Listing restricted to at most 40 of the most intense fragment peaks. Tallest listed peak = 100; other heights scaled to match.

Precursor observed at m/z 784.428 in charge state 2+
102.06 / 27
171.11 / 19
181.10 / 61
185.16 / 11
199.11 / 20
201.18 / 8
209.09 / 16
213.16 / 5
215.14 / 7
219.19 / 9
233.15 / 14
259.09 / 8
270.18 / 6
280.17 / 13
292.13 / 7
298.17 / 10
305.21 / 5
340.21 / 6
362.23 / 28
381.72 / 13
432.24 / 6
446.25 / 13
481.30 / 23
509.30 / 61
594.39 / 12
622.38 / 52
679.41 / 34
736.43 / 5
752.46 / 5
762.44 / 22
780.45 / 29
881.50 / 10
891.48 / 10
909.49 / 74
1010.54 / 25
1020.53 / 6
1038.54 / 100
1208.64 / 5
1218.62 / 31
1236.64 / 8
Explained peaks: 233.15 -> y2; 362.23 -> b1; 509.30 -> b2; 622.38 -> b3; 679.41 -> b4; 780.45 -> b5; 909.49 -> b6; 1038.54 -> b7; 1236.64 -> b9; 102.06 -> y1-H2O; 215.14 -> y2-H2O; 762.44 -> b5-H2O; 891.48 -> b6-H2O; 1020.53 -> b7-H2O; 1218.62 -> b9-H2O; 481.30 -> a2; 594.39 -> a3; 752.46 -> a5; 881.50 -> a6; 1010.54 -> a7; 1208.64 -> a9; 171.11 -> LG internal; 181.10 -> PT-H2O internal; 185.16 -> VI-CO internal; 199.11 -> PT internal; 213.16 -> VI internal; 259.09 -> EE internal; 280.17 -> PTV-H2O internal; 298.17 -> PTV internal; 305.21 -> cleaved tag
Leading candidate: (itraq8)-GFLGTEEPTVIT, probability 99%
Molecular formula: C64[13C]7H114N15[15N]O23 | Calculated mass: 1566.8448 Da | Intensity explained: 89% | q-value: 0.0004 | Measured neutral mass: 1566.841 Da | Order taken from the database: P8-T9, I11-T12

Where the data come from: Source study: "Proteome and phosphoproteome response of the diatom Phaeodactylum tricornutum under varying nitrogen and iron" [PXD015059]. The sample derives from Phaeodactylum tricornutum. Experimental condition: material: cells. Proteolytic enzyme: trypsin. Instrument of acquisition: LTQ Orbitrap Velos.